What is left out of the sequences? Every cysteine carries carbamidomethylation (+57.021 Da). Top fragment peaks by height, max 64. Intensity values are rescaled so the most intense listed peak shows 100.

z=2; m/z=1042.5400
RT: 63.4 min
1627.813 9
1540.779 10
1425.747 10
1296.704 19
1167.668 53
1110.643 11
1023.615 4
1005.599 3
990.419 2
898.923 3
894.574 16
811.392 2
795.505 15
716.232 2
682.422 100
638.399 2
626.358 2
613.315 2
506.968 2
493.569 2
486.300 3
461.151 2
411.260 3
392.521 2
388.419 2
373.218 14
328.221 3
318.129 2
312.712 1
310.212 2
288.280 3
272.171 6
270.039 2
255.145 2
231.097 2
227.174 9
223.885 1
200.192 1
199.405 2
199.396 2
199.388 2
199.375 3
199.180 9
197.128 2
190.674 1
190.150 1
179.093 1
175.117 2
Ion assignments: 175.12 = y1 +R, 272.17 = y2 +P, 373.22 = y3 +T, 486.30 = y4 +I, 682.42 = y6 +PV, 795.51 = y7 +I, 894.57 = y8 +V, 1023.62 = y9 +E, 1110.64 = y10 +S, 1167.67 = y11 +G, 1296.70 = y12 +E, 1425.75 = y13 +E, 1540.78 = y14 +D, 1627.81 = y15 +S, 227.17 = b2 +LL, 328.22 = b3 +T, 255.15 = y2-NH3, 1005.60 = y9-H2O, 310.21 = b3-H2O, 199.18 = a2, 197.13 = int. PV, 231.10 = int. TE, 318.13 = int. TES, 411.26 = int. PVIT, 461.15 = int. ESDE
Top hit: LLTESDEEGSEVIPVITPR [99%]
Modifications: none; Formula: C90H150N22O34; Theoretical neutral mass: 2083.0685 Da; Mass error: -1.5 ppm; Matched intensity: 88%; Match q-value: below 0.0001; Observed mass: 2083.065 Da; Residues whose order the peaks leave open: P14-V15

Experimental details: Sample: Schistosoma mansoni. Recorded for this sample: material: esophageal fragment of adult worm; time: adult, 45 days after mouse infection. For digestion, trypsin was used. Instrument of acquisition: Q Exactive HF.